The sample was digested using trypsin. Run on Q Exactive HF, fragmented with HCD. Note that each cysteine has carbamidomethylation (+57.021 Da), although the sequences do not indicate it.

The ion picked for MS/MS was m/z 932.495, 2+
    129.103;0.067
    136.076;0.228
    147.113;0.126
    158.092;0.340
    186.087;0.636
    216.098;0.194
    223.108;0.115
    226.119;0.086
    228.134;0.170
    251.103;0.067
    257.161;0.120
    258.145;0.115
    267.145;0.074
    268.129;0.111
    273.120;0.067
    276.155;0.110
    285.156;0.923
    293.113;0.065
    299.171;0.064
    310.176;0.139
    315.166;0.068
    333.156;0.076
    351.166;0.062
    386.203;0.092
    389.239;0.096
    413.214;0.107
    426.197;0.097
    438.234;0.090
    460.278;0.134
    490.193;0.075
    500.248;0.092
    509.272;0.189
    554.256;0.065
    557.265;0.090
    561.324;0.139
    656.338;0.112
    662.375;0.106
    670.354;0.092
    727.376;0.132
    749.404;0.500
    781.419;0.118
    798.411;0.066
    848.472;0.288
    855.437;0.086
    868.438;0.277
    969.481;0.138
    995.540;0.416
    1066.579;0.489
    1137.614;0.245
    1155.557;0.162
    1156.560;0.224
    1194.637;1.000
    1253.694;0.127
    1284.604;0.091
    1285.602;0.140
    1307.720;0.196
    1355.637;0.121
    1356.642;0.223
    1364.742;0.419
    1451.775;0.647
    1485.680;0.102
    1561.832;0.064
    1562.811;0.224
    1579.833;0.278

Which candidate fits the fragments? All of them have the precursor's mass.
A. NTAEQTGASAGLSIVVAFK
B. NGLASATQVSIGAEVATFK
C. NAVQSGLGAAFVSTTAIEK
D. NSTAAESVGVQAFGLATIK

The answer is C.

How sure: 99%
Annotation: 1194.637: y(12), 285.156: b(3), 1451.775: y(15), 186.087: b(2), 749.404: y(7), 1066.579: y(10), 1364.742: y(14), 995.540: y(9), 158.092: a(2), 848.472: y(8), 1579.833: y(16), 1137.614: y(11), 1562.811: y(16)-NH3, 1307.720: y(13), 228.134: int VQ, 561.324: y(5), 460.278: y(4), 727.376: b(8), 147.113: y(1), 257.161: a(3), 781.419: y(16)-H2O++, 258.145: y(2)-H2O, 268.129: b(3)-NH3, 276.155: y(2), 413.214: b(4), 662.375: y(6), 389.239: y(3), 386.203: int AVQS, 500.248: b(5), 670.354: b(7), 557.265: b(6), 267.145: b(3)-H2O, 315.166: int VQS, 129.103: y(1)-H2O, 273.120: int QSG, 798.411: b(9), 299.171: int AVQ, 1561.832: y(16)-H2O
Likely also present: GASYEAEWNQAFAQYK (2+), giving 216.098: b(3), 310.176: y(2), 438.234: y(3), 509.272: y(4), 656.338: y(5), 855.437: y(7), 969.481: y(8), 1155.557: y(9), 1284.604: y(10), 1355.637: y(11)